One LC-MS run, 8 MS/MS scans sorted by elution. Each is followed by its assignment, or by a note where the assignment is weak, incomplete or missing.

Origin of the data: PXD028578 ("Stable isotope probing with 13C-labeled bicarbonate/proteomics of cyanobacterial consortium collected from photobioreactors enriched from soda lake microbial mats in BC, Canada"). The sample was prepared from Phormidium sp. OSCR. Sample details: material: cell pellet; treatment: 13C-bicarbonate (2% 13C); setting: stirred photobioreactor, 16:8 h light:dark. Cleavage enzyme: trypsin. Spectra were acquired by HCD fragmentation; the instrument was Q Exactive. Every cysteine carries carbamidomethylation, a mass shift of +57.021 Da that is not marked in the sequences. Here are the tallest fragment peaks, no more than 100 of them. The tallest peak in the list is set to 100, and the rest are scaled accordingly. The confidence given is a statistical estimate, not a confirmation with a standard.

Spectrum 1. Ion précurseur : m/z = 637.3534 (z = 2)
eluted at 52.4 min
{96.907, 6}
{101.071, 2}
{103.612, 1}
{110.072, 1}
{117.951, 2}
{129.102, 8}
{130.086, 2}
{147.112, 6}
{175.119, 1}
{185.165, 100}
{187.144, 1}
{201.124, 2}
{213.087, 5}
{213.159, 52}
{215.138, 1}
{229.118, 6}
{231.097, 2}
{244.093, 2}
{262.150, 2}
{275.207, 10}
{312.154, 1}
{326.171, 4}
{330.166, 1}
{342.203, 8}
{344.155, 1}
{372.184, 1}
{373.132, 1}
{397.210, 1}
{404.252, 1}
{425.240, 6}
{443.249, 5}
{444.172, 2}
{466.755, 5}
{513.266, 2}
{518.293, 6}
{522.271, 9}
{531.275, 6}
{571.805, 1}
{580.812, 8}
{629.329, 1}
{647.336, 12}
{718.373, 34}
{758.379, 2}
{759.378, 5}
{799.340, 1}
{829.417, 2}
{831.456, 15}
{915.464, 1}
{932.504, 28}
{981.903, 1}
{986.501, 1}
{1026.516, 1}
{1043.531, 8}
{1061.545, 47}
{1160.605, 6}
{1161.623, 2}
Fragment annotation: nothing assigned
Interpretation: no peptide assigned

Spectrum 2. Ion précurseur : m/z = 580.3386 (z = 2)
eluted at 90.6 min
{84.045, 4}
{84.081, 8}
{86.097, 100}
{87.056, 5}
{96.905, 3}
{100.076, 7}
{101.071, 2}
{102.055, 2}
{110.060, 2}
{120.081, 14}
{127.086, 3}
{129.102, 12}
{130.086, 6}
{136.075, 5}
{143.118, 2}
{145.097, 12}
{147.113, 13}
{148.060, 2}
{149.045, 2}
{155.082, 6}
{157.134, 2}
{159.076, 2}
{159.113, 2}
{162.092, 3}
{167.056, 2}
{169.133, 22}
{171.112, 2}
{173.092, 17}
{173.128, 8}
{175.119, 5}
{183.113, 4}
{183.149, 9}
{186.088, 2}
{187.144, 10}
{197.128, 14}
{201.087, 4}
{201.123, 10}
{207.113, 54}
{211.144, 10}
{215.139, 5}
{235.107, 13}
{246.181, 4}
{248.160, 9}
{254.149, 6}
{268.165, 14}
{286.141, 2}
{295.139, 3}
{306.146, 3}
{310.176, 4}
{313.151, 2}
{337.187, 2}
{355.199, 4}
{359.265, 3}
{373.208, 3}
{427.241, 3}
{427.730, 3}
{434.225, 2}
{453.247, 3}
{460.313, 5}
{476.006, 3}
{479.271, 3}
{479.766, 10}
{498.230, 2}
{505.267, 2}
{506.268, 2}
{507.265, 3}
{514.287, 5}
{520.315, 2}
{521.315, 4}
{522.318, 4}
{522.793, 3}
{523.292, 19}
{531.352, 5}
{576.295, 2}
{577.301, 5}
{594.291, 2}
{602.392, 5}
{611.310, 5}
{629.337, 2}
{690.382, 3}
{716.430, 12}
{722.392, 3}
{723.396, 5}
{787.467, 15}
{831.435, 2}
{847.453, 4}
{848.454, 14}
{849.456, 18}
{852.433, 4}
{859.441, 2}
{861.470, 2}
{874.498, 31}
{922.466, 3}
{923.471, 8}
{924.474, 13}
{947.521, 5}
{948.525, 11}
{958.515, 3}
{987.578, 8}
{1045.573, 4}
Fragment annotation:
y1 147.113
y2 246.181
y3 359.265
y4 460.313
y5 531.352
y6 602.392
y7 716.430
y8 787.467
y9 874.498
y10 987.578
b2 173.092
b4 373.208
y1-H2O 129.102
y1-NH3 130.086
b2-H2O 155.082
b3-H2O 268.165
b4-H2O 355.199
b7-H2O 611.310
a2 145.097
imm(K-NH3) 84.081
imm(L/I) 86.097
imm(N) 87.056
Interpretation: ATISANAATIVK
Assignment confidence: confident
Monoisotopic mass: 1158.6608 Da
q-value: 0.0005
Residues whose order the peaks leave open: A1-T2

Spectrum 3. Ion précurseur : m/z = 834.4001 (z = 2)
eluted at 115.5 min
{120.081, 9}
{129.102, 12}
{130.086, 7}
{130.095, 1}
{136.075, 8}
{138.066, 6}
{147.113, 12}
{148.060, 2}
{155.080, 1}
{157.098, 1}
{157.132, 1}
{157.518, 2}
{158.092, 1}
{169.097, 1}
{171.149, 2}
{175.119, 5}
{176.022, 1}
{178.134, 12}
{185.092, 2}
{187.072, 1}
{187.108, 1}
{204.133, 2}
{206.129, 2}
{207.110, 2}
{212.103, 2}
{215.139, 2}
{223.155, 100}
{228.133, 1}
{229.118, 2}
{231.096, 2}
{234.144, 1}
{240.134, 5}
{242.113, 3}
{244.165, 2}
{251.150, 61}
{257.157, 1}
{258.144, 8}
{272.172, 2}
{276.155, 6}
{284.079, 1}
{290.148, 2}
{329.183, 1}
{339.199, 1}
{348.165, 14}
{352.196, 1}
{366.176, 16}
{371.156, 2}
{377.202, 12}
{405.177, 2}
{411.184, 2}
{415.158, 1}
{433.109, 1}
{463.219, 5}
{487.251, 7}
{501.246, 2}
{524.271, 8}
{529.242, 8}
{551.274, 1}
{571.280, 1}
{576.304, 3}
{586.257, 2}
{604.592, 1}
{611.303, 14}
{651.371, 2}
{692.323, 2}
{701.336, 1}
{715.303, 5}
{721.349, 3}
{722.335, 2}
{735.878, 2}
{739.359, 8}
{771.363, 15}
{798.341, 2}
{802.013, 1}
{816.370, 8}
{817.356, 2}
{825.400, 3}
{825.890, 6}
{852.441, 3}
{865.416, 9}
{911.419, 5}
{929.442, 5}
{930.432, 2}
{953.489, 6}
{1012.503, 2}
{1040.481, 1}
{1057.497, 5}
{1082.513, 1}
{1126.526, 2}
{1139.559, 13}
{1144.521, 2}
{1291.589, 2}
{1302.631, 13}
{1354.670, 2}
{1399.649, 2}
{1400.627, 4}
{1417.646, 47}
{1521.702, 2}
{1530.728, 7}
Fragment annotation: nothing assigned
Interpretation: no reliable match

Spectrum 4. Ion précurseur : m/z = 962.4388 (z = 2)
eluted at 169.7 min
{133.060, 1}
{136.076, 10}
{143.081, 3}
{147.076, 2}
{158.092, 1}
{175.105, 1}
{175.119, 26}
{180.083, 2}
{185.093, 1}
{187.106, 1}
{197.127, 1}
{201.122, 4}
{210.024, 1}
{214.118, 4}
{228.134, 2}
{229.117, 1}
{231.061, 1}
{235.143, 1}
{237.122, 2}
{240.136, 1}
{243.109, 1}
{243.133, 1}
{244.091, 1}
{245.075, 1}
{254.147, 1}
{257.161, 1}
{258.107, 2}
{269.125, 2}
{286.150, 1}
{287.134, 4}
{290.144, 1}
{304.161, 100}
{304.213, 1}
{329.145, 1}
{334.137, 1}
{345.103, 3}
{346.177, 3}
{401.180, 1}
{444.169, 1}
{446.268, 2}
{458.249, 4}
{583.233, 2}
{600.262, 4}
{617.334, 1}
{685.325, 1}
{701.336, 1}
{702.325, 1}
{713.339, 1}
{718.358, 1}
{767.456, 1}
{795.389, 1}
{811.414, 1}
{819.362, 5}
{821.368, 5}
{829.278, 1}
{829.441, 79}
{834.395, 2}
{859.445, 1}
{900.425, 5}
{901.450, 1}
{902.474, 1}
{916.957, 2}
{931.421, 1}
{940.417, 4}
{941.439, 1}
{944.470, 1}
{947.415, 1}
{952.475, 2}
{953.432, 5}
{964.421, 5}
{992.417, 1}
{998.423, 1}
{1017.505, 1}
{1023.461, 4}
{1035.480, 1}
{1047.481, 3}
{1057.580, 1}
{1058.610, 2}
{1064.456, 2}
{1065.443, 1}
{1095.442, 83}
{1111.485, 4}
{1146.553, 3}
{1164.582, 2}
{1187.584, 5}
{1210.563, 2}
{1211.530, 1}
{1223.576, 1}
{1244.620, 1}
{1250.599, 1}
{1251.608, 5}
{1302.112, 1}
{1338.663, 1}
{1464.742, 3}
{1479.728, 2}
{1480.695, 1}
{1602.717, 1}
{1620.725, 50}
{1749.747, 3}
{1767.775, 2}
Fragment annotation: nothing assigned
Interpretation: unidentified

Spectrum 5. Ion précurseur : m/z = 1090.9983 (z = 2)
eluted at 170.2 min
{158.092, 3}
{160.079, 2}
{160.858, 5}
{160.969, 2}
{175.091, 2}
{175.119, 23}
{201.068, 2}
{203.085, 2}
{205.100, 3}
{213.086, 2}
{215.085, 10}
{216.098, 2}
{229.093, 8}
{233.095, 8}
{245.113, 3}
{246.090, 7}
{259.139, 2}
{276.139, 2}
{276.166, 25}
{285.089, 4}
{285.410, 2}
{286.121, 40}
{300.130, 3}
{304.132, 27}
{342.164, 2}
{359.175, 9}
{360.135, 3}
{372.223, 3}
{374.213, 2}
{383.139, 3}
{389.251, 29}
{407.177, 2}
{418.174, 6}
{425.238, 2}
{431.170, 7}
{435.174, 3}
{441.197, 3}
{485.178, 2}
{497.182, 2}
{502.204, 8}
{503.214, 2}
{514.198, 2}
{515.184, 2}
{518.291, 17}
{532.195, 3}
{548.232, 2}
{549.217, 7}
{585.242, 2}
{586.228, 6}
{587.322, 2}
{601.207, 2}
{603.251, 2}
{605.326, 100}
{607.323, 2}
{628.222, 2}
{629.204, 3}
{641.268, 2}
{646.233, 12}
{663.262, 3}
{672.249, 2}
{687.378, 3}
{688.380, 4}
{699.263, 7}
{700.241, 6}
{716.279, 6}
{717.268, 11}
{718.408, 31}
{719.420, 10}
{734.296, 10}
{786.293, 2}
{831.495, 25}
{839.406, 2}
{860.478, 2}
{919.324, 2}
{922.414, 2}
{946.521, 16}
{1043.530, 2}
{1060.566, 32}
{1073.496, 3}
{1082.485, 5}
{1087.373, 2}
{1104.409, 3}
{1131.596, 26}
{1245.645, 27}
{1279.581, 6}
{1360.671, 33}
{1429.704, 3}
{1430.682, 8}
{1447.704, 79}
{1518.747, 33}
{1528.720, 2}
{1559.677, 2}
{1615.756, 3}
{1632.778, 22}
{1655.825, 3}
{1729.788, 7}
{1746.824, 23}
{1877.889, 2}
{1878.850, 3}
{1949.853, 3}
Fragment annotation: nothing assigned
Interpretation: no reliable match

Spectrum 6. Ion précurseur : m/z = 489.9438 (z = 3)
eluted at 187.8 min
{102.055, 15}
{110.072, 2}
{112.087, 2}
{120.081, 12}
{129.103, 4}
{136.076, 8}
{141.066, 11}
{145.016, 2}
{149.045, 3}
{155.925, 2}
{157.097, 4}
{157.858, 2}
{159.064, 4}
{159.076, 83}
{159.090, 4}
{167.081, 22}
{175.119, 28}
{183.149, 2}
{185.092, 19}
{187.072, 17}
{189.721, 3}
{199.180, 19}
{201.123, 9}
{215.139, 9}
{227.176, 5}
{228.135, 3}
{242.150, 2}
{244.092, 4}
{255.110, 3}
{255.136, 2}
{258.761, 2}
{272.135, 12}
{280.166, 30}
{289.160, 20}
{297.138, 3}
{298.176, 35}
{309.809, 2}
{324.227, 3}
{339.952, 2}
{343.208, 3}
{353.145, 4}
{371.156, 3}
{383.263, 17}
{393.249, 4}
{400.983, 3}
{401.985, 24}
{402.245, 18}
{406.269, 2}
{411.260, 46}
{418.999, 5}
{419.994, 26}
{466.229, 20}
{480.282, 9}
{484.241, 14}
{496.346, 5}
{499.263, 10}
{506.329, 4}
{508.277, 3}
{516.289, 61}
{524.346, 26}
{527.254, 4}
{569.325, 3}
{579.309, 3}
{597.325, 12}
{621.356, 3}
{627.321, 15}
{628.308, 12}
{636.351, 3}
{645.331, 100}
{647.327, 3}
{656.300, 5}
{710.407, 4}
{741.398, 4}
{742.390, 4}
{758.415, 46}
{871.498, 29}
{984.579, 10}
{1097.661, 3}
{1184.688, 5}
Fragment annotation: nothing assigned
Interpretation: unknown

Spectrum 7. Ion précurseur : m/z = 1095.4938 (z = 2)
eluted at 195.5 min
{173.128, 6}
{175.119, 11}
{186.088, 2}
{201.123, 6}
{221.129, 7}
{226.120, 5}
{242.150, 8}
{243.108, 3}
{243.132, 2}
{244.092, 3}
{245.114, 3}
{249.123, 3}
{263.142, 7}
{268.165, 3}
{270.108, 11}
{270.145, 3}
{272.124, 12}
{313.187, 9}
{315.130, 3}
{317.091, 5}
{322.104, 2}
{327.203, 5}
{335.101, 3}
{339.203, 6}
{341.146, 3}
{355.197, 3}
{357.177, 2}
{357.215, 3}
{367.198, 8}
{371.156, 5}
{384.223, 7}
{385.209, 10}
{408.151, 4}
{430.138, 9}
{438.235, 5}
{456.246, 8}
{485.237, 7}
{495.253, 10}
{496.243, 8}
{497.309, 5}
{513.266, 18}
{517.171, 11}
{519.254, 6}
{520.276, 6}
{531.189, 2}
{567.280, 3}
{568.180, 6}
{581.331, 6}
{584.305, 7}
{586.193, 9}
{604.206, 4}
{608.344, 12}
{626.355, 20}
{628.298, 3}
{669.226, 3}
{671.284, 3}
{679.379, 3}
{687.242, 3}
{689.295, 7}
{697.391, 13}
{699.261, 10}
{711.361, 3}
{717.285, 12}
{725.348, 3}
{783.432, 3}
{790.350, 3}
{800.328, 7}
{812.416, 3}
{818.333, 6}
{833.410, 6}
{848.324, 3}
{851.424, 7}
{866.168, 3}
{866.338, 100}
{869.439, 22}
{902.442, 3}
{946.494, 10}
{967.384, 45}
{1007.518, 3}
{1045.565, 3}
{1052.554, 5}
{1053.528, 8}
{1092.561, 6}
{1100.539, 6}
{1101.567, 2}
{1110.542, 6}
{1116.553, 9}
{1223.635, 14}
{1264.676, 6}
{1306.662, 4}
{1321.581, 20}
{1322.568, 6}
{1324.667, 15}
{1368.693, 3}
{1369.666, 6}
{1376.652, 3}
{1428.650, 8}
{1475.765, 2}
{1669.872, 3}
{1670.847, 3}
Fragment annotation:
y2 263.142
y8 866.338
y9 967.384
y13 1321.581
b3 272.124
b4 385.209
b5 513.266
b6 626.355
b7 697.391
b9 869.439
b11 1053.528
b12 1110.542
b13 1223.635
b14 1324.667
y8-H2O 848.324
b4-H2O 367.198
b5-H2O 495.253
b5-NH3 496.243
b6-H2O 608.344
b7-H2O 679.379
b9-H2O 851.424
b14-H2O 1306.662
a4 357.215
int. SL-CO 173.128
int. SL 201.123
int. LQ 242.150
int. AGD 244.092
int. GDP 270.108
int. ALQ 313.187
int. CSS-H2O 317.091
int. CSS 335.101
int. AGDP 341.146
int. PSGI 355.197
int. IAGD 357.177
int. TPGD 371.156
int. AALQ 384.223
int. PGDC 430.138
int. PSGIT 456.246
int. PGDCS 517.171
int. PGDCSS 604.206
Interpretation: EAALQIAGDPSGITPGDCSSLM
Assignment confidence: fairly confident
Monoisotopic mass: 2188.9980 Da
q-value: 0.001
Residues whose order the peaks leave open: E1-A3, G8-D9, P10-S11, P15-S20, L21-M22

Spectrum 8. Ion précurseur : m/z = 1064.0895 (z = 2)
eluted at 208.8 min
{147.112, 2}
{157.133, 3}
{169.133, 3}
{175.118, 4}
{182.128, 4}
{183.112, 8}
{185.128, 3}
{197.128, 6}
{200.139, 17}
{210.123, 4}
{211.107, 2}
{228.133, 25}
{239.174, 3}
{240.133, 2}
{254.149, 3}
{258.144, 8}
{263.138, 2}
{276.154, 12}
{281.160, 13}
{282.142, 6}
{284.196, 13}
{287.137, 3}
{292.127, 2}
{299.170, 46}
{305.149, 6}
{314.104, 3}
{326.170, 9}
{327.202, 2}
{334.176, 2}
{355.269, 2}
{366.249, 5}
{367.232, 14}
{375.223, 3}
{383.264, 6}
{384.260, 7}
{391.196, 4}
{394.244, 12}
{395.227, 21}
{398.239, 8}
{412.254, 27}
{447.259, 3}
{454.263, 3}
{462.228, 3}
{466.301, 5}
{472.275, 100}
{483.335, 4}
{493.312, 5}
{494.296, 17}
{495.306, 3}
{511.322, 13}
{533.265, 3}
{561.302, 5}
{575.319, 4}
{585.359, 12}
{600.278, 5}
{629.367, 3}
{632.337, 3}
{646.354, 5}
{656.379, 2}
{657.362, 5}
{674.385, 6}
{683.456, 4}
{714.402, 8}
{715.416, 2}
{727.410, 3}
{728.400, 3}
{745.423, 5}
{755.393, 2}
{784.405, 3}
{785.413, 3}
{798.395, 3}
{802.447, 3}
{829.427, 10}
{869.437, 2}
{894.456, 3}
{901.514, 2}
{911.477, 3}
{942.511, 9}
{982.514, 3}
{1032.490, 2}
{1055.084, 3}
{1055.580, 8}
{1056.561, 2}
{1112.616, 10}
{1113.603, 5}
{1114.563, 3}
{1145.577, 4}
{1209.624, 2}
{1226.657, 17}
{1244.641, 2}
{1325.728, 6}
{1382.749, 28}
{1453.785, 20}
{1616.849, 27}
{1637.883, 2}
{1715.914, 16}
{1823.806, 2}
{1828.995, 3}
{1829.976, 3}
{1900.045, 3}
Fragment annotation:
y1 147.112
y2 276.154
y3 375.223
y4 472.275
y5 585.359
y6 714.402
y7 829.427
y8 942.511
y10 1112.616
y11 1226.657
y12 1325.728
y13 1382.749
y14 1453.785
y15 1616.849
y16 1715.914
y17 1828.995
y18 1900.045
b2 228.133
b3 299.170
b4 412.254
b5 511.322
b6 674.385
b7 745.423
b8 802.447
b9 901.514
y2-H2O 258.144
y4-H2O 454.263
y11-NH3 1209.624
b2-H2O 210.123
b2-NH3 211.107
b3-H2O 281.160
b3-NH3 282.142
b4-H2O 394.244
b4-NH3 395.227
b5-H2O 493.312
b5-NH3 494.296
b6-H2O 656.379
b6-NH3 657.362
b7-NH3 728.400
b8-NH3 785.413
b16-H2O 1637.883
a2 200.139
a4 384.260
prec-H2O²⁺ 1055.084
int. AI-CO 157.133
int. PV-CO 169.133
int. AI 185.128
int. PV 197.128
int. VY 263.138
int. VAI 284.196
int. YAG 292.127
int. PVE 326.170
int. VYA 334.176
int. VAIV 383.264
int. VYAG 391.196
int. NGLL 398.239
int. AIVY 447.259
prec-H2O²⁺ iso1 1055.580
Interpretation: QVAIVYAGVNGLLDEIPVEK
Assignment confidence: confident
Monoisotopic mass: 2126.1623 Da
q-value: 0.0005
Residues whose order the peaks leave open: Q1-V2, G11-L12